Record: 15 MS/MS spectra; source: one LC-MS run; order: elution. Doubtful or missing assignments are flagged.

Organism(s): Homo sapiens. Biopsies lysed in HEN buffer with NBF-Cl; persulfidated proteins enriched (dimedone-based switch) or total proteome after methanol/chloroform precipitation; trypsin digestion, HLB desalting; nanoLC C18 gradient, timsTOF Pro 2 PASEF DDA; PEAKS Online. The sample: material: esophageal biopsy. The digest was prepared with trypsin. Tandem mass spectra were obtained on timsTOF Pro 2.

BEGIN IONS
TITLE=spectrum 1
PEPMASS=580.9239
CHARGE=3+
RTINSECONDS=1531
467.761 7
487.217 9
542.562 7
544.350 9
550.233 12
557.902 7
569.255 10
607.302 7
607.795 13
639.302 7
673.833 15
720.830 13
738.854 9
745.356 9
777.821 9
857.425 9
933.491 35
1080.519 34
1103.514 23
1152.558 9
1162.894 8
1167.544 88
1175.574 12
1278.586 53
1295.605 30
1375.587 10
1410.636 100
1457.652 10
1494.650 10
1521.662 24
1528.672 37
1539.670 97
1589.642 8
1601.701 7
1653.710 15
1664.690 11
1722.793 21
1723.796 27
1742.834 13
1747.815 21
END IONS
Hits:
- SNEDQSM[+15.9949]GNW[+31.9898]QIKR	85%
Matched peaks: 1410.636 (y11) | 1539.670 (y12) | 1167.544 (y9) | 1278.586 (y10-NH3) | 933.491 (y7) | 1080.519 (y8) | 1295.605 (y10) | 1521.662 (y12-H2O) | 1653.710 (y13) | 544.350 (y4) | 639.302 (y10-H2O^2)

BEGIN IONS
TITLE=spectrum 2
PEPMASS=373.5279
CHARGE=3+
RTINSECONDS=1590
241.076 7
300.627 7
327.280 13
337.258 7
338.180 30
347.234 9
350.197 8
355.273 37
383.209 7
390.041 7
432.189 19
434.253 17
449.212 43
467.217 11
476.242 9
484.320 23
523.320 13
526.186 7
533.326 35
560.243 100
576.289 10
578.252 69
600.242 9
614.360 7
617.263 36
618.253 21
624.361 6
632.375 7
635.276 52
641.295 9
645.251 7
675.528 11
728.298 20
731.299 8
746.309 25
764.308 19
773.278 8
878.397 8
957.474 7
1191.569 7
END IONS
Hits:
- KLLEGEE[-18.0106]YR	65%
- KLLEGE[-18.0106]EYR	20%
Same sequence; the site is what is uncertain.
Matched peaks for the first candidate: 560.243 (y4-H2O) | 578.252 (y4) | 635.276 (y5) | 449.212 (y3) | 355.273 (b3) | 617.263 (y5-H2O) | 338.180 (y2) | 746.309 (y6-H2O) | 484.320 (b4) | 618.253 (y5-NH3) | 764.308 (y6) | 432.189 (y3-NH3) | 523.320 (b5-H2O) | 327.280 (a3) | 337.258 (b3-H2O)

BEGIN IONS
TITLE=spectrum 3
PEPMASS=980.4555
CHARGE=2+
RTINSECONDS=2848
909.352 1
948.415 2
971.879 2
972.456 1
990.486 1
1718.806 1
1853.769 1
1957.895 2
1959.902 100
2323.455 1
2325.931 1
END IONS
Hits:
- GPSAGGGPGSGTSPQVEW[+3.9949]TAR	35%
Matched peaks: 990.486 (y8) | 1718.806 (y18)

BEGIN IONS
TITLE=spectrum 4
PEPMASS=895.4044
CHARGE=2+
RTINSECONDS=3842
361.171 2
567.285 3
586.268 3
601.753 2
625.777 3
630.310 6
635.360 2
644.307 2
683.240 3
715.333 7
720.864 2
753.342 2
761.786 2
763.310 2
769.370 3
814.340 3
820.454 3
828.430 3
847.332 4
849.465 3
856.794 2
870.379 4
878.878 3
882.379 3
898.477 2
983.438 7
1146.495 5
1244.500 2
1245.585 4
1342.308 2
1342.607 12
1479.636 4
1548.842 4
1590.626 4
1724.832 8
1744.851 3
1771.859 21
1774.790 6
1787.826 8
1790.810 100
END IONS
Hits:
- SW[+15.9949]ASPVYTEADGTFSR	70%
Matched peaks: 1342.607 (y12) | 715.333 (y13^2) | 983.438 (y9) | 1146.495 (y10) | 1245.585 (y11) | 567.285 (y5) | 882.379 (y8) | 644.307 (b6) | 753.342 (y7)

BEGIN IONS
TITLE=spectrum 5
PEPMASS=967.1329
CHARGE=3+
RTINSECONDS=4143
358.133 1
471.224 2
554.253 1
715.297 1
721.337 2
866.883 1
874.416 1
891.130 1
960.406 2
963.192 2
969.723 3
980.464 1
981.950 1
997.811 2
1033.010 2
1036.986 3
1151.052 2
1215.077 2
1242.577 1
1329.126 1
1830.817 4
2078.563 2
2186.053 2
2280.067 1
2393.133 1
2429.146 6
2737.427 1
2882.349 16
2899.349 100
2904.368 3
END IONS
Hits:
- DQNLENLIEVNSHVSENKN[+0.9840]GSSNTGAK	40%
- DQNLENLIEVN[+0.9840]SHVSENKNGSSNTGAK	5%
- DQNLENLIEVNSHVSEN[+0.9840]KNGSSNTGAK	5%
Same sequence; the site is what is uncertain.
Matched peaks for the first candidate: 2899.349 (precursor) | 2429.146 (y23) | 1830.817 (y18) | 1036.986 (y20^2) | 2186.053 (y21) | 1215.077 (y23^2) | 471.224 (b4) | 721.337 (y8) | 980.464 (y19^2) | 358.133 (b3)

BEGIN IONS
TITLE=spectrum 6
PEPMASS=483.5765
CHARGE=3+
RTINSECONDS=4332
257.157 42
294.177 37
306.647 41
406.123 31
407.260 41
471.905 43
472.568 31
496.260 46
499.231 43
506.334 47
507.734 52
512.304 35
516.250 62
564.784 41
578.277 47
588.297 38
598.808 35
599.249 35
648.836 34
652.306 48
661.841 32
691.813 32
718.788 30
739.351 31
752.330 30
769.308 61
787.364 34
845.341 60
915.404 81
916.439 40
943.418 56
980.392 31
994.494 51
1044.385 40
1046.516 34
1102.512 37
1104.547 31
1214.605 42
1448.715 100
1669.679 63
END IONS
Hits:
- YQLDKDGVVLFK plus an aluminium ion in place of three protons (+23.958 Da), site not determined	30%
Matched peaks: 1448.715 (precursor) | 578.277 (b10^2) | 407.260 (y3) | 294.177 (y2)

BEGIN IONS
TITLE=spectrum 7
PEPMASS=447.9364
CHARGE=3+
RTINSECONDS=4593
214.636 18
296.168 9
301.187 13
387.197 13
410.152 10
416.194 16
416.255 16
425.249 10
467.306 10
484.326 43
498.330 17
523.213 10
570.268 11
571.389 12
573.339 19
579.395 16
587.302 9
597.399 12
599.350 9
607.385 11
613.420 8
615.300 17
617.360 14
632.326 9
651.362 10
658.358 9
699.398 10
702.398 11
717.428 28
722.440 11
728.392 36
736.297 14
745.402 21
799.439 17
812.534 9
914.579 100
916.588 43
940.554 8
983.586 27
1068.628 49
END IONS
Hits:
- RRN[+0.9840]GFLLPLVR	90%
Matched peaks: 914.579 (y8) | 1068.628 (b9) | 484.326 (y4) | 728.392 (b6-NH3) | 745.402 (b6) | 615.300 (b5-NH3) | 597.399 (y5) | 467.306 (y4-NH3) | 632.326 (b5)

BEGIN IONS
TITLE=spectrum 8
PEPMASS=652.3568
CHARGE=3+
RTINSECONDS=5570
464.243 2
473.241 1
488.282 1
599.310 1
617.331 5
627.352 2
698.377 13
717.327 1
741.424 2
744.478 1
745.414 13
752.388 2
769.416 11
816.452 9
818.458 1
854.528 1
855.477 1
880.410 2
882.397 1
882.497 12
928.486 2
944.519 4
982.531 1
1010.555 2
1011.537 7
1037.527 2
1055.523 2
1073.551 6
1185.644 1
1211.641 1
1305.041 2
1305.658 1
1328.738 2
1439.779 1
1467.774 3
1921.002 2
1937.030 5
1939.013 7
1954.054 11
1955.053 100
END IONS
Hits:
- RVELEAALQ[+0.9840]QAKEELAR	70%
- RVELEAALQQAKEELAR as its M+1 isotope	25%
The 1 Da shift has two readings: isotope or deamidation.
Matched peaks for the first candidate: 1955.053 (precursor) | 698.377 (b6) | 745.414 (y6) | 882.497 (b8) | 769.416 (b7) | 816.452 (y7) | 1011.537 (b9) | 1073.551 (y9) | 617.331 (y5) | 944.519 (y8) | 1467.774 (b13) | 741.424 (a7) | 627.352 (b5) | 1055.523 (y9-H2O) | 464.243 (y8-NH3^2) | 752.388 (b7-NH3) | 488.282 (y4) | 599.310 (y5-H2O) | 1439.779 (a13)

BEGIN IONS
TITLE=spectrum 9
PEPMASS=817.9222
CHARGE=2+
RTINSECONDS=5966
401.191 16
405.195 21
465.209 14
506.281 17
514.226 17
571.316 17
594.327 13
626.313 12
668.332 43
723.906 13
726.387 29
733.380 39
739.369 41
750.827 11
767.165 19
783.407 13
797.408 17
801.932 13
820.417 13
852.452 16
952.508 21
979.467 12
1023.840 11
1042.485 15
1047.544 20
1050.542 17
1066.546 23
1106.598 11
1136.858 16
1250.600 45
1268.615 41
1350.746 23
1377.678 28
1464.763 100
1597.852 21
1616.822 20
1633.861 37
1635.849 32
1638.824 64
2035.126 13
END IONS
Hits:
- AVPVW[+15.9949]DVLASGYVSR	40%
Matched peaks: 1250.600 (y11-H2O) | 668.332 (y6) | 739.369 (y7) | 1268.615 (y11) | 1066.546 (y10) | 514.226 (internal PVW[+15.9949]D) | 852.452 (y8)

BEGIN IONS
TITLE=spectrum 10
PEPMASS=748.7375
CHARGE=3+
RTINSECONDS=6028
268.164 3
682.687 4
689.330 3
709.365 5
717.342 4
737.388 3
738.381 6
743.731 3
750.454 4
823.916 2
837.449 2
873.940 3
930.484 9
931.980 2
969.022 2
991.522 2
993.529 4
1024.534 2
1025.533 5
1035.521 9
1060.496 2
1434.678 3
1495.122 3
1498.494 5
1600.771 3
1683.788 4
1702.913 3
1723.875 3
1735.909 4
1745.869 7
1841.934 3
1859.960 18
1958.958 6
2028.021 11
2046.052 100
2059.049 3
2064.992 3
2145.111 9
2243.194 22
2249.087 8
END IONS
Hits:
- VVSVLTVLHQDW[+15.9949]LNGKEYK	40%
Matched peaks: 2046.052 (y17) | 1859.960 (y15) | 1035.521 (y8-H2O) | 930.484 (y15^2) | 2145.111 (y18) | 738.381 (y6) | 717.342 (y11^2) | 682.687 (y17^3) | 1841.934 (y15-H2O) | 873.940 (y14^2) | 268.164 (b3-H2O)

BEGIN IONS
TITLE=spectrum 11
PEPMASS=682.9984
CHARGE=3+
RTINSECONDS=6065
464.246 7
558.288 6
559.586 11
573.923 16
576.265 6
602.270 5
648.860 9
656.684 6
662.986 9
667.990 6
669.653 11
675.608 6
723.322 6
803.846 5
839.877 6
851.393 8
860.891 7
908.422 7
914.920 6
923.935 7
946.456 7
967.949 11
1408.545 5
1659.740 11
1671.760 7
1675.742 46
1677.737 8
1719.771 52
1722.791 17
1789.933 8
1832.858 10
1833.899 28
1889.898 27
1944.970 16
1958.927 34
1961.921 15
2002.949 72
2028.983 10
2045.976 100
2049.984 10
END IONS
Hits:
- ITLPVDFVTADKFDENAK with an aluminium ion in place of three protons (+23.958 Da); the site is not settled	40%
Matched peaks: 1719.771 (y15) | 1832.858 (y16) | 851.393 (y15-H2O^2) | 908.422 (y16-NH3^2) | 576.265 (y5) | 723.322 (y6)

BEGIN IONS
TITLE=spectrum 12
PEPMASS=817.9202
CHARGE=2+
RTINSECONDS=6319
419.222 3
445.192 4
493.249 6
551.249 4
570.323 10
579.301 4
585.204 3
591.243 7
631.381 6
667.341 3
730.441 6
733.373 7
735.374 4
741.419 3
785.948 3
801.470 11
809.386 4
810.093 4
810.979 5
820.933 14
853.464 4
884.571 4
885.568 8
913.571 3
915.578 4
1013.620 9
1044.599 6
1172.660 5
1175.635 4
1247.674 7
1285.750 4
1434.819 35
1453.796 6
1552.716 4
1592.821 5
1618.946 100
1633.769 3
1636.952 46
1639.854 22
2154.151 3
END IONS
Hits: none found

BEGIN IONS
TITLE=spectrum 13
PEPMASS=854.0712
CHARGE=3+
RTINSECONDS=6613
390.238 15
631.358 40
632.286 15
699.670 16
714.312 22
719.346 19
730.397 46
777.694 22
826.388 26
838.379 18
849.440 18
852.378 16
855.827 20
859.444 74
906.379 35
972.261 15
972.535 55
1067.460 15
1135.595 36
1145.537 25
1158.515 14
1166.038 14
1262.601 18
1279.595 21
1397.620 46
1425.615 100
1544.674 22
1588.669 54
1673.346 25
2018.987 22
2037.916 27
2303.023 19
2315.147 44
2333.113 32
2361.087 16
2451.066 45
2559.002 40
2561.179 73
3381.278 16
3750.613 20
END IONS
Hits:
- NIPTVNENLENYYLEVNQLEK plus an aluminium ion in place of three protons (+23.958 Da), site not determined	40%
Matched peaks: 1425.615 (b12) | 859.444 (y7) | 972.535 (y8) | 1588.669 (b13) | 730.397 (y6) | 1397.620 (a12) | 1135.595 (y9) | 906.379 (b8) | 2333.113 (y19) | 1158.515 (y19-NH3^2)

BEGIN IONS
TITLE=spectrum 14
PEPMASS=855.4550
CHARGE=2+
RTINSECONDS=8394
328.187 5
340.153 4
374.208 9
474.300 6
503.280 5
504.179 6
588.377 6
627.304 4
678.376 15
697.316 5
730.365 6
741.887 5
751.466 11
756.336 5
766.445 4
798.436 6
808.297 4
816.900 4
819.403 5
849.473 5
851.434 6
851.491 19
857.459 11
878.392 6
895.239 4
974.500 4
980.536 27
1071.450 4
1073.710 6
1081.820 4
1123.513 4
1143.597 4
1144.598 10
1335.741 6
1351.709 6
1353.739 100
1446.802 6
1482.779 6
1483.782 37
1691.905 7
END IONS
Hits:
- NLEP[+15.9949]LFETYLSVLR	35%
Matched peaks: 1353.739 (y11) | 980.536 (y8) | 851.491 (y7) | 730.365 (b6) | 1482.779 (y12) | 798.436 (y13^2) | 1335.741 (y11-H2O) | 474.300 (y4) | 741.887 (y12^2) | 340.153 (b3-NH3) | 1123.513 (b9)

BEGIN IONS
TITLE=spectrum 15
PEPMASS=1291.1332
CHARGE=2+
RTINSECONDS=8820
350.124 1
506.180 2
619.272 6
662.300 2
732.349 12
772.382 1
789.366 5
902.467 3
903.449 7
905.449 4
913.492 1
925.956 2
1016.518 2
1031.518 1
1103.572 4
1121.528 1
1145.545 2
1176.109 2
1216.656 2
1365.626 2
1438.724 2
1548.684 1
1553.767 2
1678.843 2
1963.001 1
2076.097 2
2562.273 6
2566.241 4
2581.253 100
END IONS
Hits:
- N[+0.9840]DFQLIGIQDGYLSLLQDSGEVR	95%
Matched peaks: 2581.253 (precursor) | 732.349 (b6) | 903.449 (y8) | 619.272 (b5) | 789.366 (b7) | 1103.572 (y10) | 902.467 (b8) | 2076.097 (y19) | 506.180 (b4) | 1678.843 (b15) | 1365.626 (b12) | 1216.656 (y11) | 1176.109 (y21^2) | 1016.518 (y9) | 662.300 (y6) | 1145.545 (b10) | 1963.001 (y18)